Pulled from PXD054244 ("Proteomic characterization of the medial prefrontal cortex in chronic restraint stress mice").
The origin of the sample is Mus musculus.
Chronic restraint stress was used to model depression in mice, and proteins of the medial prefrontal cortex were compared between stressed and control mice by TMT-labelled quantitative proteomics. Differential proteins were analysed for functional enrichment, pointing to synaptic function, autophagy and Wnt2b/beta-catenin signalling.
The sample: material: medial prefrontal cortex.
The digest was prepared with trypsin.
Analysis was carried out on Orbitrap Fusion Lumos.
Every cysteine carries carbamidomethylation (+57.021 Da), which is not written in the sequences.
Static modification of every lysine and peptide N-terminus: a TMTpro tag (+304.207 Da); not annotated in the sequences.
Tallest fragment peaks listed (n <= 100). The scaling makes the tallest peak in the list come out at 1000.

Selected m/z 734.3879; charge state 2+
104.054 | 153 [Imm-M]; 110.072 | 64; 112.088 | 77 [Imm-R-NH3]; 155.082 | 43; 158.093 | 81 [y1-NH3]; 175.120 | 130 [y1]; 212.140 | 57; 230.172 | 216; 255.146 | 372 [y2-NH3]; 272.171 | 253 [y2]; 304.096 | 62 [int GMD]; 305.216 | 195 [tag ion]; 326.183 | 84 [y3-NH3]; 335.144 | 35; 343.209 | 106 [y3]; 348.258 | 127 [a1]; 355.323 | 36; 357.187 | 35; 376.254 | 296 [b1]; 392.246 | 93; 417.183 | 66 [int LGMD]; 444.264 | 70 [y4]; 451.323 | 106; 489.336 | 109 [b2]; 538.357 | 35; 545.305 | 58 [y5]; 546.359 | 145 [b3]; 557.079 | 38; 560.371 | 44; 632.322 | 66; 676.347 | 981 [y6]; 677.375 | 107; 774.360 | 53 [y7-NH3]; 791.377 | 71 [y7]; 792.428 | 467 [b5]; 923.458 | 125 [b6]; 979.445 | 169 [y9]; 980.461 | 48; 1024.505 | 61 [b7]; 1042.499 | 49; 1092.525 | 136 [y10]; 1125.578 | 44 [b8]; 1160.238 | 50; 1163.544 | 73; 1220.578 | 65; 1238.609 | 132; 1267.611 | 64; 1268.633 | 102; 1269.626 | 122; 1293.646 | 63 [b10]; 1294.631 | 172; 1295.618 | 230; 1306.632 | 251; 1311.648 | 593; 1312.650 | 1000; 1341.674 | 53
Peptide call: ALGMDMTTAPR (high)
PTMs: only the fixed ones | Molecular formula: C55[13C]7H107N15[15N]2O19S2 | Precursor mass error: +4.5 ppm | Intensity explained: 53% | Backbone bonds with an ion: 10 of 10 | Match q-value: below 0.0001 | Protein match: Protein bassoon (Bsn, O88737) | Residues: 222-232 | Neutral mass: 1466.761 Da